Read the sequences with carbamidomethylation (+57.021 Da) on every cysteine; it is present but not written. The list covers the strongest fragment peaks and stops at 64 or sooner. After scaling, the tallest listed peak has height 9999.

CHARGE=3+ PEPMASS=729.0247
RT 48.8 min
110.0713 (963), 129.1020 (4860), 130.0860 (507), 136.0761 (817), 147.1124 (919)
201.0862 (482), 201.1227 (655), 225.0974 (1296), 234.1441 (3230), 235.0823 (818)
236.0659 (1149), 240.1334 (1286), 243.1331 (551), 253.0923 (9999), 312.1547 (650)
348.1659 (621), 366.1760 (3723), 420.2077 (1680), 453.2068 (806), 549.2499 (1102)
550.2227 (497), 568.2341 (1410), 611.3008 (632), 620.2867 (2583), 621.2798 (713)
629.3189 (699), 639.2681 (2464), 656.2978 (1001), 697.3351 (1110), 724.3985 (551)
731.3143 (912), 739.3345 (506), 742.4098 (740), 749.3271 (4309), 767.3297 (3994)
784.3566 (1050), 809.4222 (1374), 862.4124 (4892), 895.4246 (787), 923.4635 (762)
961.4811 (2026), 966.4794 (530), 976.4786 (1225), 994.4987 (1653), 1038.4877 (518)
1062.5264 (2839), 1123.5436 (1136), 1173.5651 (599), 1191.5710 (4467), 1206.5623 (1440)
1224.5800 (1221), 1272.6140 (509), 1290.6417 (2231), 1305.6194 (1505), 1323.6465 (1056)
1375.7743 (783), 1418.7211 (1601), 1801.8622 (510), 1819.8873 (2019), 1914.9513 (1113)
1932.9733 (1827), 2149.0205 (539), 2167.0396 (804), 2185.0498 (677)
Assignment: DHLSDAQKVETVIEAEADSK - near certain, 99%
Mods: none
Monoisotopic mass: 2184.0546 Da
Share of listed intensity explained: 82%
Backbone bonds with an ion: 17 of 19
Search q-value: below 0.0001
Residues the ladder does not order: D1-H2, A17-D18
Annotated peaks:
  253.0923 b2
  862.4124 y8
  129.1020 y1-H2O
  1191.5710 y11
  749.3271 y7
  767.3297 b7
  366.1760 b3
  234.1441 y2
  1062.5264 y10
  620.2867 y6
  639.2681 b6
  1290.6417 y12
  961.4811 y9
  1819.8873 y17
  1932.9733 y18
  420.2077 y4
  994.4987 b9
  1418.7211 y13
  1206.5623 b11-H2O
  568.2341 b5
  809.4222 y15++
  225.0974 a2
  1224.5800 b11
  1123.5436 b10
  1914.9513 y18-H2O
  549.2499 y5
  1323.6465 b12
  110.0713 H immonium
  147.1124 y1
  731.3143 y7-H2O
  235.0823 b2-H2O
  453.2068 b4
  895.4246 b8
  2185.0498 precursor
  201.1227 int. LS
  348.1659 b3-H2O
  1173.5651 y11-H2O
  243.1331 int. IE
  1801.8622 y17-H2O
  130.0860 y1-NH3
  739.3345 a7
  550.2227 b5-H2O
  201.0862 int. EA

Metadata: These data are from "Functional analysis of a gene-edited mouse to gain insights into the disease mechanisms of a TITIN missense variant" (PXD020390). Derived from Mus musculus. Experimental condition: material: heart. Protease: trypsin. Instrument = Q Exactive.